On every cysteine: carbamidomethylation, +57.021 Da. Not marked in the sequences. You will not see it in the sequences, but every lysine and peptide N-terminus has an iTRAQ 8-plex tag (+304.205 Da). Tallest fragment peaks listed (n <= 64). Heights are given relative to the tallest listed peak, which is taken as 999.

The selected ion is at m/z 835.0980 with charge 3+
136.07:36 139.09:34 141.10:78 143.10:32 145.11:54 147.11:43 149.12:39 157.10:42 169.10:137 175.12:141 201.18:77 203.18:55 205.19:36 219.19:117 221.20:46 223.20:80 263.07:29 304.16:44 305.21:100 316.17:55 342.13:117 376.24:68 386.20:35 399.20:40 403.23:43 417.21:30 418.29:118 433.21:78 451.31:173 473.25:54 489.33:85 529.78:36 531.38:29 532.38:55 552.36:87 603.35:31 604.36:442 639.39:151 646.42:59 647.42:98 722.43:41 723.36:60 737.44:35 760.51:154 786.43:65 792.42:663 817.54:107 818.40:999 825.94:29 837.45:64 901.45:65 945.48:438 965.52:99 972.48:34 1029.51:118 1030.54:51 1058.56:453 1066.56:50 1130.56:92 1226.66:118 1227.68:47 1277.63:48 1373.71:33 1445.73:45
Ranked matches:
* ALDPEN(+0.98)LPAFTGADM(+15.99)STK, fairly confident, 95%
Modified residues: deamidation on N6 and oxidation on M15
Bonds covered: 14 of 17
Measured neutral mass: 2502.272 Da
Fragment assignments: tag ion at 305.21, b1 at 376.24, y1 at 451.31, b2 at 489.33, y2 at 552.36, b3 at 604.36, y3 at 639.39, y11^2+ at 723.36, y4 at 786.43, y5-64 at 837.45, y5 at 901.45, b6 at 945.48, y7-64 at 965.52, y6 at 972.48, y7 at 1029.51, b7 at 1058.56, y8-64 at 1066.56, y8 at 1130.56, b9 at 1226.66, y9 at 1277.63, b10 at 1373.71, y11 at 1445.73

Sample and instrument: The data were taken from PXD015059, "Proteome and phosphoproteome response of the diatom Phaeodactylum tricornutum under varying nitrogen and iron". The sample was prepared from Phaeodactylum tricornutum. Enzyme used for proteolysis: trypsin. MS used: LTQ Orbitrap Velos.